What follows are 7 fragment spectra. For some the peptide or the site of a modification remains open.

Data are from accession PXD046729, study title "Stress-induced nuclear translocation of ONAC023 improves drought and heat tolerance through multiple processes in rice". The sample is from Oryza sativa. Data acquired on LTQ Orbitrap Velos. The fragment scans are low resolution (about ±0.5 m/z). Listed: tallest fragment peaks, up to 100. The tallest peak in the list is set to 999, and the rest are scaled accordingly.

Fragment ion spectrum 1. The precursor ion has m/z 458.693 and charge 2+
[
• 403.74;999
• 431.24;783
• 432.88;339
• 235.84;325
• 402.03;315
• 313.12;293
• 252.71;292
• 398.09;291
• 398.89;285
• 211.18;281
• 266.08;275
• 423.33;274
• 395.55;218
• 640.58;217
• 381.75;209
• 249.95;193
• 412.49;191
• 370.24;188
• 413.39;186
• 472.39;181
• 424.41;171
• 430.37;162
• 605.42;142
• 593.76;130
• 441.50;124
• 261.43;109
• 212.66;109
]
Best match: QM(ox)QAAGYM at M+1
Estimated probability: 95%
Alternative assignments: n/a
Assigned peaks: 313.12 = y2 | 370.24 = y3 | 441.50 = y4 | 640.58 = y6

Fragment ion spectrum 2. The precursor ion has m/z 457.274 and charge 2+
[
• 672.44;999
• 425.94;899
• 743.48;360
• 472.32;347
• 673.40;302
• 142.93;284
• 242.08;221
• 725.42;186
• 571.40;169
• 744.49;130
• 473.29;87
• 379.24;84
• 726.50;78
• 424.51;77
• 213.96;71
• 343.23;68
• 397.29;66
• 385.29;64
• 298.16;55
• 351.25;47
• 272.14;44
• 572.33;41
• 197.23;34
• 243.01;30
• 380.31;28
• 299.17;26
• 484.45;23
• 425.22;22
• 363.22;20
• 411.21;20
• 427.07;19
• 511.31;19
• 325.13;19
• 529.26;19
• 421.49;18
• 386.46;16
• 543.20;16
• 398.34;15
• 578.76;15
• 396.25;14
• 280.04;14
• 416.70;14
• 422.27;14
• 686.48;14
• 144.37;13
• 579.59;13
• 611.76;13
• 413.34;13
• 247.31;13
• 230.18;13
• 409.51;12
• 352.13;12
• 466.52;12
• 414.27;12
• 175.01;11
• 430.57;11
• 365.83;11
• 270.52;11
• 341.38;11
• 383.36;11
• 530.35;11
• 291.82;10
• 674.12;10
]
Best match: IGAEIAK(ac)K(ac)
Estimated probability: 90%
Alternative assignments: n/a
Assigned peaks: 142.93 = a2 | 242.08 = b3 | 272.14 = y4^2 | 343.23 = a4 | 484.45 = b5 | 672.44 = y5 | 673.40 = y5 M+1 | 725.42 = b7 | 743.48 = y6 | 744.49 = y6 M+1

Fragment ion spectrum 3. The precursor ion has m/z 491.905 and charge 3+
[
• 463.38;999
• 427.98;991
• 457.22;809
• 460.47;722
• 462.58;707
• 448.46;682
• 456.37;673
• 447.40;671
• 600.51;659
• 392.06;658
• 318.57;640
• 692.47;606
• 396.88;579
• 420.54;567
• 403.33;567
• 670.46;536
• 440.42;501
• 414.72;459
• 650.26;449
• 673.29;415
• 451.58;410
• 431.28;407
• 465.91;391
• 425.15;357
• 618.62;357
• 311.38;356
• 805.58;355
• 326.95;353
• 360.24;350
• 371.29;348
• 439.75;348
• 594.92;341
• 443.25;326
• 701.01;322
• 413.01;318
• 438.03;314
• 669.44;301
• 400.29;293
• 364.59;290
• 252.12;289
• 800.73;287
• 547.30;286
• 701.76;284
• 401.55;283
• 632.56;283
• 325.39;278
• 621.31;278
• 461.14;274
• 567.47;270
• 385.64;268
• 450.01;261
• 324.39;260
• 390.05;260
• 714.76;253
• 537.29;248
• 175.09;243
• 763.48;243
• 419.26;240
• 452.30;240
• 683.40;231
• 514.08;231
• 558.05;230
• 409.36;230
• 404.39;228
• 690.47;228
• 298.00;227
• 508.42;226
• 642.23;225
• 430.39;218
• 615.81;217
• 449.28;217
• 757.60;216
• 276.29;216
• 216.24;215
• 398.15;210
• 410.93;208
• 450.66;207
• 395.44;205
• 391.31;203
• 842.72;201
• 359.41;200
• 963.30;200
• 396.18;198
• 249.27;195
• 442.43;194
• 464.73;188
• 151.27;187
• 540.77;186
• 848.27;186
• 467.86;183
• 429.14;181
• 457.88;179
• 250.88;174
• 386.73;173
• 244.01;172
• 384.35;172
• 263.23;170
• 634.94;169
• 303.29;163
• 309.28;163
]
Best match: LS(ph)S(ph)VSK(ac)VIPGQR at M+1
Estimated probability: 55%
Alternative assignments: LS(ph)SVS(ph)K(ac)VIPGQR at M+1 20%; LSS(ph)VS(ph)K(ac)VIPGQR at M+1 10%; (ac)-LS(ph)S(ph)VSKVIPGQR at M+1 10%
Assigned peaks, assuming the first: 175.09 = y1 | 303.29 = y2 | 360.24 = y3 | 420.54 = y7^2 | 452.30 = b7^2 | 457.22 = y4 | 508.42 = b9-H3PO4^2 | 547.30 = b4 | 650.26 = b11^2 | 669.44 = y6

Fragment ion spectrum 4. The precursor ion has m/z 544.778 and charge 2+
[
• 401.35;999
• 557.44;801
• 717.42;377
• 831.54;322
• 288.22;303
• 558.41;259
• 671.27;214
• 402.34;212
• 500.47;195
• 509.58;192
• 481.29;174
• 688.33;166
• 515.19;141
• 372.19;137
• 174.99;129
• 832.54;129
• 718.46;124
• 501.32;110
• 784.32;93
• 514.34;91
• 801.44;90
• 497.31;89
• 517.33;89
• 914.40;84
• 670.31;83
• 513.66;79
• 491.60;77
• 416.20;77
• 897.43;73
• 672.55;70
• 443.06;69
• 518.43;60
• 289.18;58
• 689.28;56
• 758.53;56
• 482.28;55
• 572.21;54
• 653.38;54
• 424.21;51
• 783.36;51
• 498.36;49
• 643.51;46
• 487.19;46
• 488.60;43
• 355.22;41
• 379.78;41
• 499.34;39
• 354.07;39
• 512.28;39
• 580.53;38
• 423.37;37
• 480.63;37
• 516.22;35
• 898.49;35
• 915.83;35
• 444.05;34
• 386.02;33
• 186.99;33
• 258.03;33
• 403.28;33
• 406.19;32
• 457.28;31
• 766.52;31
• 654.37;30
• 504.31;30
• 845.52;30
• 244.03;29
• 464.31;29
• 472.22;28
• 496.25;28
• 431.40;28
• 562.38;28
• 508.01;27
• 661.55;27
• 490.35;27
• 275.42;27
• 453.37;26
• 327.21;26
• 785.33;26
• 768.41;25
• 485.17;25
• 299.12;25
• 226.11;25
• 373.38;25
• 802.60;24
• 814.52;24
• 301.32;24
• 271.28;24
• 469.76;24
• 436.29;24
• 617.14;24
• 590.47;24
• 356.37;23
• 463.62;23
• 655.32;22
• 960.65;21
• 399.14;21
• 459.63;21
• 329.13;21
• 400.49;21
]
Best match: C(cam)PNC(cam)RLLR
Estimated probability: 99%
Alternative assignments: n/a
Assigned peaks: 288.22 = y2 | 355.22 = b3-NH3 | 372.19 = b3 | 373.38 = b3 M+1 | 401.35 = y3 | 402.34 = y3 M+1 | 515.19 = b4-NH3 | 516.22 = b4-NH3 M+1 | 557.44 = y4 | 558.41 = y4 M+1 | 670.31 = b5-H2O | 671.27 = b5-NH3 | 688.33 = b5 | 689.28 = b5 M+1 | 717.42 = y5 | 718.46 = y5 M+1 | 783.36 = b6-H2O | 784.32 = b6-NH3 | 785.33 = b6-NH3 M+1 | 801.44 = b6 | 802.60 = b6 M+1 | 814.52 = y6-NH3 | 831.54 = y6 | 832.54 = y6 M+1 | 897.43 = b7-NH3 | 898.49 = b7-NH3 M+1 | 914.40 = b7

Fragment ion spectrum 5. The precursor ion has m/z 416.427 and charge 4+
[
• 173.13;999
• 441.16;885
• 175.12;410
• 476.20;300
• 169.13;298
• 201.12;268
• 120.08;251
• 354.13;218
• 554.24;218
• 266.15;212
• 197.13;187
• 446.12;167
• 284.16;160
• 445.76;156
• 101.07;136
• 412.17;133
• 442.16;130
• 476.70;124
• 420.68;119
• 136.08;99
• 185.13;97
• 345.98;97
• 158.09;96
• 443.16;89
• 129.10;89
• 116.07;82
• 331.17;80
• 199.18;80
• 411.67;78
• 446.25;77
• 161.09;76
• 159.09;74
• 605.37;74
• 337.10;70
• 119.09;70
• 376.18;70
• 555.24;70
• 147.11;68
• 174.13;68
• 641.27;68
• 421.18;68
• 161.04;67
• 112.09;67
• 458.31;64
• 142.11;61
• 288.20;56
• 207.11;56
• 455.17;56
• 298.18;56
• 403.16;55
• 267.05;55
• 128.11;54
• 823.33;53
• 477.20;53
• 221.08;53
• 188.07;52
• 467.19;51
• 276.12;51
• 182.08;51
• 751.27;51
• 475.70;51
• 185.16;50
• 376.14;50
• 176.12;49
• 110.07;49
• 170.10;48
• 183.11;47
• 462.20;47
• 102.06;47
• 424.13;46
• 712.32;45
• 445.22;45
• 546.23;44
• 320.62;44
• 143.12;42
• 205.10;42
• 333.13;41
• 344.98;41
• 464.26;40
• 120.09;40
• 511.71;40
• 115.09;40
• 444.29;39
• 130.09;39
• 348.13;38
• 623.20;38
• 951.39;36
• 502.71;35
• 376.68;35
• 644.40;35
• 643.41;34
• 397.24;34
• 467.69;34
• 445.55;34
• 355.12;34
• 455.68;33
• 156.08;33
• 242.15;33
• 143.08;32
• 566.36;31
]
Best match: unknown

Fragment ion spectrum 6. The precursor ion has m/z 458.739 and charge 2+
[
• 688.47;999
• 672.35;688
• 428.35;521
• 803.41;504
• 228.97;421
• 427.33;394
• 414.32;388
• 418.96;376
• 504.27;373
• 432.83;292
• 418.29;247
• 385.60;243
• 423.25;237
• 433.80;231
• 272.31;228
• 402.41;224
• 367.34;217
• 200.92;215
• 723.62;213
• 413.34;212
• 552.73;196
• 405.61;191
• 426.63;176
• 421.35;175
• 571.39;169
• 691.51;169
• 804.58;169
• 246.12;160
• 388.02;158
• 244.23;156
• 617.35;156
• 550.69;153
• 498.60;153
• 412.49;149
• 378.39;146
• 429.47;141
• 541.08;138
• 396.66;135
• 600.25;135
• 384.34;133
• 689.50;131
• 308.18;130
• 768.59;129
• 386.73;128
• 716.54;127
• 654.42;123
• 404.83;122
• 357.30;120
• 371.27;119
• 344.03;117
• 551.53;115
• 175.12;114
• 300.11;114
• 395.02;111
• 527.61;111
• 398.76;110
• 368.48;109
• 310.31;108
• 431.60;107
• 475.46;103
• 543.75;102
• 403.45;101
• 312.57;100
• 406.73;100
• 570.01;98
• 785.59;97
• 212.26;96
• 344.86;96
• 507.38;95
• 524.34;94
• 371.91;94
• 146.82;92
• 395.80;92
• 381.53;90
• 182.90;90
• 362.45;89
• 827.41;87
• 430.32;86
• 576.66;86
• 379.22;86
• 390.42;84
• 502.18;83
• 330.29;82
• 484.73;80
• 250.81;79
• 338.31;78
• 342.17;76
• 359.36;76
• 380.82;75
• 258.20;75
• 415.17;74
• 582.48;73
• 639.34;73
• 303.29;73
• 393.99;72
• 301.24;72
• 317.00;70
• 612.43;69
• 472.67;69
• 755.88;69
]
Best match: (ac)-ADSIELAR
Estimated probability: 99%
Alternative assignments: n/a
Assigned peaks: 175.12 = y1 | 228.97 = b2 | 246.12 = y2 | 342.17 = y3-NH3 | 359.36 = y3 | 688.47 = y6 | 689.50 = y6 M+1 | 803.41 = y7 | 804.58 = y7 M+1

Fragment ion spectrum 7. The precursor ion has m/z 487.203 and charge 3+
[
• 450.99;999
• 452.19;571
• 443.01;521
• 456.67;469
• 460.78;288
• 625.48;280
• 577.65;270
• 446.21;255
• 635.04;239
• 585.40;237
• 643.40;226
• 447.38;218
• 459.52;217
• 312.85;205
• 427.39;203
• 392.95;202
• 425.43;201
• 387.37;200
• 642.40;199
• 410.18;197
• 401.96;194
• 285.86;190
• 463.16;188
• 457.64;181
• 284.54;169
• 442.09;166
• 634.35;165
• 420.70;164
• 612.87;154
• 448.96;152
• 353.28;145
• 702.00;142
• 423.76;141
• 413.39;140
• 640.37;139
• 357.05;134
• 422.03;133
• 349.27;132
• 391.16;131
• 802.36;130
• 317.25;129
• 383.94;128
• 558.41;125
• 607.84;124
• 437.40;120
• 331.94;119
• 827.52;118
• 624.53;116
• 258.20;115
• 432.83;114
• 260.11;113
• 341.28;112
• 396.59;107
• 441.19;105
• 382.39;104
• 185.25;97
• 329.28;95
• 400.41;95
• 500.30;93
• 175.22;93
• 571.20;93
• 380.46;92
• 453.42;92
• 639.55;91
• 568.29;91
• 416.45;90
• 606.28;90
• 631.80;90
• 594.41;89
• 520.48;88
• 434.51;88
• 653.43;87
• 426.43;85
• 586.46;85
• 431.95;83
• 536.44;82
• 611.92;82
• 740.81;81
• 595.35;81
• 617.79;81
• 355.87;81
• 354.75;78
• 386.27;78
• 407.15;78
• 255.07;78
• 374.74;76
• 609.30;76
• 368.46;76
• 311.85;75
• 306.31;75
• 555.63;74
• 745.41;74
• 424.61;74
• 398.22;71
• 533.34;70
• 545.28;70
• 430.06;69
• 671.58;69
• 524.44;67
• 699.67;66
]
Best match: no reliable match